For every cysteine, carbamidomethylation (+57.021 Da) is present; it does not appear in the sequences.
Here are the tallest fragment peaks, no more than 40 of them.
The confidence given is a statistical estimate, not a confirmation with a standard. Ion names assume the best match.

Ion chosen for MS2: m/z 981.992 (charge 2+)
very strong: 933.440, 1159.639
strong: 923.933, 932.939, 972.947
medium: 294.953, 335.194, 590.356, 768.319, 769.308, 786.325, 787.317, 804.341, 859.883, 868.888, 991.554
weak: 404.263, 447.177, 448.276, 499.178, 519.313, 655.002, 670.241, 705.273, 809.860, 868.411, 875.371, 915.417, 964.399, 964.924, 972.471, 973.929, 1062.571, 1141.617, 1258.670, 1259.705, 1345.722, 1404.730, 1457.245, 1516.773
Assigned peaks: 335.194 y3 +TSK; 448.276 y4 +L; 519.313 y5 +A; 590.356 y6 +A; 991.554 y10; 1062.571 y11 +A; 1159.639 y12 +P; 1345.722 y14 +SV; 1516.773 y16 +GN; 447.177 b4; 705.273 b7 +GNS; 804.341 b8 +V; 1141.617 y12-H2O; 786.325 b8-H2O; 787.317 b8-NH3
Suggested sequence: TSEEGNSVPASQSVAALTSK
Confidence: 99%
Modified residues: none; Matched intensity: 43%; Backbone bonds with an ion: 10 of 19; Residues the ladder does not order: T1-E4, G5-N6, S11-V14, T18-K20

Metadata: The material is from Homo sapiens. Fragmented by HCD.